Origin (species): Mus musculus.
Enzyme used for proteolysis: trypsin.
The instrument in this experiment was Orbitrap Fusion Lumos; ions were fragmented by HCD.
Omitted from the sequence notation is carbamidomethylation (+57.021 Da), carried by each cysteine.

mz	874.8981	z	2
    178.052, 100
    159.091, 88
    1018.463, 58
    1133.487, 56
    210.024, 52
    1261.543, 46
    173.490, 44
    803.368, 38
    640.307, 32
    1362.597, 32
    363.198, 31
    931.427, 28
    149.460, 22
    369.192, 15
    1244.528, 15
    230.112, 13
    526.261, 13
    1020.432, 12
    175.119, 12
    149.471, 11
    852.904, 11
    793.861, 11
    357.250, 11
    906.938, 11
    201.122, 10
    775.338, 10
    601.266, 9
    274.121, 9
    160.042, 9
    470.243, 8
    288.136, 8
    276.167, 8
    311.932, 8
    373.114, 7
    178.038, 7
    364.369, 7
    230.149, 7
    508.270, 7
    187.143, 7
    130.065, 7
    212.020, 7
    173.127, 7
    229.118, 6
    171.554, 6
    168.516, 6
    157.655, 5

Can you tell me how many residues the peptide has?
Number of residues: 14.

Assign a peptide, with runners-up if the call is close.
LSWTQDSQYNYSTR
Estimated confidence: 99%

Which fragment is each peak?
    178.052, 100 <none>
    159.091, 88 <imm(W)>
    1018.463, 58 <y8>
    1133.487, 56 <y9>
    210.024, 52 <none>
    1261.543, 46 <y10>
    173.490, 44 <none>
    803.368, 38 <y6>
    640.307, 32 <y5>
    1362.597, 32 <y11>
    363.198, 31 <y3>
    931.427, 28 <y7>
    149.460, 22 <none>
    369.192, 15 <b3-H2O>
    1244.528, 15 <y10-NH3>
    230.112, 13 <internal-TQ>
    526.261, 13 <y4>
    1020.432, 12 <none>
    175.119, 12 <y1>
    149.471, 11 <none>
    852.904, 11 <none>
    793.861, 11 <none>
    357.250, 11 <none>
    906.938, 11 <none>
    201.122, 10 <b2>
    775.338, 10 <none>
    601.266, 9 <none>
    274.121, 9 <internal-SW>
    160.042, 9 <none>
    470.243, 8 <b4-H2O>
    288.136, 8 <internal-WT>
    276.167, 8 <y2>
    311.932, 8 <none>
    373.114, 7 <none>
    178.038, 7 <none>
    364.369, 7 <none>
    230.149, 7 <none>
    508.270, 7 <none>
    187.143, 7 <none>
    130.065, 7 <none>
    212.020, 7 <none>
    173.127, 7 <a2>
    229.118, 6 <none>
    171.554, 6 <none>
    168.516, 6 <none>
    157.655, 5 <none>

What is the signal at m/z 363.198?
mz=363.198; ion=y3; description=the last 3 residues (STR), charge 1+